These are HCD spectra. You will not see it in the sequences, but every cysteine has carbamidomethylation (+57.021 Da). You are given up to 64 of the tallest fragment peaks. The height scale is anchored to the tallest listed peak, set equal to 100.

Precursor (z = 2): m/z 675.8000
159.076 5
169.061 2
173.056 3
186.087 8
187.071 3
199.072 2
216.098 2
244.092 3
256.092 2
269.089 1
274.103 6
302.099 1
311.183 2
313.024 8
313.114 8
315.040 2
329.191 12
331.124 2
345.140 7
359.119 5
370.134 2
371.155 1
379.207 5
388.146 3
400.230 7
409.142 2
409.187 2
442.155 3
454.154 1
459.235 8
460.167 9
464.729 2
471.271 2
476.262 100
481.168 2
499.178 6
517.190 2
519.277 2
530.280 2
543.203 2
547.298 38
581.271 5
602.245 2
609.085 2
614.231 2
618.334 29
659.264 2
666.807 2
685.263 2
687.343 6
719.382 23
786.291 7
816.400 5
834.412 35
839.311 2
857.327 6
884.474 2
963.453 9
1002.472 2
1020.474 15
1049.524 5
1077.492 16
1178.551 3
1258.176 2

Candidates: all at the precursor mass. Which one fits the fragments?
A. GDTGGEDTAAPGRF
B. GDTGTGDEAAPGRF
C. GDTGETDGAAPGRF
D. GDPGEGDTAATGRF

Pick A, GDTGGEDTAAPGRF.

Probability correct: 99%
What each peak is: 476.262 (y4) | 547.298 (y5) | 834.412 (y8) | 618.334 (y6) | 719.382 (y7) | 1077.492 (y11) | 1020.474 (y10) | 963.453 (y9) | 313.114 (b4-H2O) | 459.235 (y4-NH3) | 345.140 (internal-TGGE) | 786.291 (b9-H2O) | 274.103 (b3) | 857.327 (b10-H2O) | 499.178 (b6-H2O) | 816.400 (y8-H2O) | 359.119 (internal-GGED) | 159.076 (internal-TG) | 379.207 (y3) | 187.071 (internal-GE) | 388.146 (b5) | 244.092 (internal-GGE) | 1178.551 (y12) | 173.056 (b2) | 216.098 (internal-TGG) | 370.134 (b5-H2O) | 256.092 (b3-H2O) | 517.190 (b6) | 331.124 (b4) | 311.183 (internal-PGR) | 169.061 (internal-GE-H2O) | 1002.472 (y10-H2O) | 302.099 (internal-GED)